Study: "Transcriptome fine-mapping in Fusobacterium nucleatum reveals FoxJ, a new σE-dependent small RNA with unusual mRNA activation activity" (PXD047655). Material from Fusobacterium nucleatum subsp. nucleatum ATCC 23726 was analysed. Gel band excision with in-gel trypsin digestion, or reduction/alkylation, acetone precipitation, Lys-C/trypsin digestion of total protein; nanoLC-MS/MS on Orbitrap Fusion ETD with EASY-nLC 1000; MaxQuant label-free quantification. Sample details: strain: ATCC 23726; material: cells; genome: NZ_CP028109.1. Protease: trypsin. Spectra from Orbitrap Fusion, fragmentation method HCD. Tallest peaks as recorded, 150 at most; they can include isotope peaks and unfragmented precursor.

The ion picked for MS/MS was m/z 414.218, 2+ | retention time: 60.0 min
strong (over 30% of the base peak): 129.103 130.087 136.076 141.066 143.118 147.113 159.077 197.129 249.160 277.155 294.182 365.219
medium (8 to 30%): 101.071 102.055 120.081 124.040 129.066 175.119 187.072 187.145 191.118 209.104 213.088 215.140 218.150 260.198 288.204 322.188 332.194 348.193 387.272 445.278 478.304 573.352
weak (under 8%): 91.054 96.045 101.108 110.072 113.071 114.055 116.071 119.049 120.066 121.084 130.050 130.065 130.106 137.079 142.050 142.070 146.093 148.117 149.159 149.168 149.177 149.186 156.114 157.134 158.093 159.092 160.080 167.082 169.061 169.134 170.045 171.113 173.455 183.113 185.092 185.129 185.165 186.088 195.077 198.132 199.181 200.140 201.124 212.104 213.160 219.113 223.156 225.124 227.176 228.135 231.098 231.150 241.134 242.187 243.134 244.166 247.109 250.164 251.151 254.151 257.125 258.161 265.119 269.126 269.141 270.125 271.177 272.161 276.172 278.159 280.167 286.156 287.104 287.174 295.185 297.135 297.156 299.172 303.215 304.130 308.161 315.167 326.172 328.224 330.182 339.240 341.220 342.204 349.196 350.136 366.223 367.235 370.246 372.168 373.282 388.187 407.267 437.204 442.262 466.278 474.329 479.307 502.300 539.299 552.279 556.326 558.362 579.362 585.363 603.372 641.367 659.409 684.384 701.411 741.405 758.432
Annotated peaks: 147.11 is y1 +K, 294.18 is y2 +F, 365.22 is y3 +A, 478.30 is y4 +I, 641.37 is y5 +Y, 187.07 is b2 +GE, 350.14 is b3 +Y, 129.10 is y1-H2O, 130.09 is y1-NH3, 276.17 is y2-H2O, 277.16 is y2-NH3, 348.19 is y3-NH3, 169.06 is b2-H2O, 159.08 is a2, 101.11 is imm K, 102.06 is imm E, 120.08 is imm F, 136.08 is imm Y, 121.08 is imm F+i, 137.08 is imm Y+i, 148.12 is y1+i, 160.08 is a2+i, 278.16 is y2-NH3+i, 295.19 is y2+i, 349.20 is y3-NH3+i, 366.22 is y3+i, 479.31 is y4+i
Likeliest peptide: GEYIAFK, probability 0.99
Modified residues: none
Molecular formula: C40H58N8O11
Backbone bonds with an ion: 5 of 6
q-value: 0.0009
Species: Fusobacterium nucleatum
Precursor neutral mass: 826.421 Da